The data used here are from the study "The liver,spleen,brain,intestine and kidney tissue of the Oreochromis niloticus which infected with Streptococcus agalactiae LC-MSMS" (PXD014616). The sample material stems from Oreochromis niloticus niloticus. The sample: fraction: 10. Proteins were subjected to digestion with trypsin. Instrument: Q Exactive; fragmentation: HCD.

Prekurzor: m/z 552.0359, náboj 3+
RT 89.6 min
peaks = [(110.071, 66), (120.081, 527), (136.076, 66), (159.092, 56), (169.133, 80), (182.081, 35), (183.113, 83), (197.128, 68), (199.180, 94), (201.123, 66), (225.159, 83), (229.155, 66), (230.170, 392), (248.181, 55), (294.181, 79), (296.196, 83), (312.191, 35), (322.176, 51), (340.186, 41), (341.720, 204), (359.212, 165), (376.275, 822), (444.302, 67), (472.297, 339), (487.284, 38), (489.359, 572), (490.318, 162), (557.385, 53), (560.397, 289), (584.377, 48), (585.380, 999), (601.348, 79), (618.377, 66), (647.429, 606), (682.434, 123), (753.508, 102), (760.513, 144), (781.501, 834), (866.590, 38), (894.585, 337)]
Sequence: [TMT6plex]-ELLPVLISAIK[TMT6plex] [99%]
Chemical formula: C73[13C]8H142N14[15N]2O19
Explained intensity: 76%
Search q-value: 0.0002
Neutral mass: 1653.086 Da
Order not fixed by the main ion series: none
Annotation:
| m/z | ion |
|---|---|
| 376.275 | y1 |
| 489.359 | y2 |
| 560.397 | y3 |
| 647.429 | y4 |
| 760.513 | y5 |
| 359.212 | b1 |
| 472.297 | b2 |
| 585.380 | b3 |
| 682.434 | b4 |
| 781.501 | b5 |
| 894.585 | b6 |
| 444.302 | a2 |
| 557.385 | a3 |
| 753.508 | a5 |
| 866.590 | a6 |
| 169.133 | PV-CO internal |
| 183.113 | IS-H2O internal |
| 197.128 | PV internal |
| 201.123 | IS internal |
| 230.170 | cleaved tag |